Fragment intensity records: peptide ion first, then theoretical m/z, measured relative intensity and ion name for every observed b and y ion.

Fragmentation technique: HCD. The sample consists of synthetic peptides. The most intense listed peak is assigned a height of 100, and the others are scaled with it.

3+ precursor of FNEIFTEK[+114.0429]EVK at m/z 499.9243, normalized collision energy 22
147.113	43	y1
246.181	50	y2
262.119	76	b2
309.184	13	y4(2+)
373.706	19	y5(2+)
375.224	22	y3
391.161	53	b3
424.230	64	y6(2+)
497.764	95	y7(2+)
504.245	52	b4
554.306	39	y8(2+)
617.362	71	y4
618.827	95	y9(2+)
626.796	13	b9(2+)
651.314	30	b5
675.849	100	y10(2+)
746.404	67	y5
752.361	12	b6
847.452	70	y6
994.520	49	y7
1107.604	10	y8

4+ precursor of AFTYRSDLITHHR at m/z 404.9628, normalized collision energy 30
156.593	3	y2(2+)
175.119	59	y1
219.113	19	b2
225.122	25	y3(2+)
275.646	28	y4(2+)
312.178	39	y2
332.188	9	y5(2+)
388.730	7	y6(2+)
433.230	5	y10(3+)
446.243	3	y7(2+)
449.237	47	y3
466.913	38	y11(3+)
489.759	3	y8(2+)
515.936	10	y12(3+)
550.284	100	y4
567.810	2	y9(2+)
649.342	13	y10(2+)
663.369	14	y5
699.865	12	y11(2+)
776.453	3	y6
978.512	3	y8

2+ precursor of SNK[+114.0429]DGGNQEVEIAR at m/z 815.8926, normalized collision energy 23
175.119	21	y1
202.082	2	b2
246.156	39	y2
359.240	26	y3
444.220	50	b3
488.283	56	y4
559.247	45	b4
587.351	20	y5
616.269	8	b5
673.290	9	b6
715.355	100	y12(2+)
716.394	24	y6
772.377	15	y13(2+)
844.452	21	y7
915.391	12	b8
958.495	12	y8
1015.517	20	y9
1044.434	12	b9
1072.538	80	y10
1143.503	28	b10
1187.565	82	y11
1272.545	16	b11
1385.629	18	b12
1429.703	4	y12
1456.666	13	b13

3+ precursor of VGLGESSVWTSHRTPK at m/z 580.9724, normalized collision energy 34
147.113	48	y1
157.097	29	b2
244.166	18	y2
345.213	7	y3
501.314	9	y4
506.770	16	y8(2+)
556.304	7	y9(2+)
599.820	14	y10(2+)
638.373	7	y5
643.336	33	y11(2+)
698.852	6	b13(2+)
707.857	13	y12(2+)
725.405	24	y6
736.368	100	y13(2+)
749.376	5	b14(2+)
792.910	25	y14(2+)
821.421	79	y15(2+)
826.453	27	y7
1012.532	39	y8
1111.601	8	y9

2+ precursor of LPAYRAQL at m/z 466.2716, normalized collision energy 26
132.102	1	y1
211.144	4	b2
400.724	3	b7(2+)
409.730	100	y7(2+)
487.299	1	y4
650.362	9	y5
721.399	26	y6
818.452	18	y7

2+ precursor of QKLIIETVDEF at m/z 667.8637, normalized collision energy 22
166.086	45	y1
295.129	28	y2
370.245	12	b3
410.156	22	y3
483.329	25	b4
509.224	12	y4
520.803	28	b9(2+)
585.324	100	b10(2+)
596.413	24	b5
610.272	31	y5
725.456	27	b6
739.314	35	y6
826.503	11	b7
852.399	30	y7
925.572	34	b8
1040.599	35	b9
1169.641	32	b10

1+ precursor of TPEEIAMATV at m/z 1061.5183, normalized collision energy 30
199.108	12	b2
219.134	6	y2
328.150	21	b3
457.193	100	b4
570.277	55	b5
641.314	69	b6
772.355	9	b7
843.392	15	b8

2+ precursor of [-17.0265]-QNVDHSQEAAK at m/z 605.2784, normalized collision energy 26
147.113	66	y1
218.150	65	y2
289.187	55	y3
325.151	11	b3
385.693	67	y7(2+)
418.230	18	y4
440.178	10	b4
443.207	47	y8(2+)
461.188	15	b8(2+)
492.741	14	y9(2+)
496.707	11	b9(2+)
546.288	15	y5
577.237	56	b5
633.320	75	y6
664.269	20	b6
770.379	23	y7
792.327	16	b7
885.406	25	y8
921.370	76	b8
992.407	81	b9
1063.444	100	b10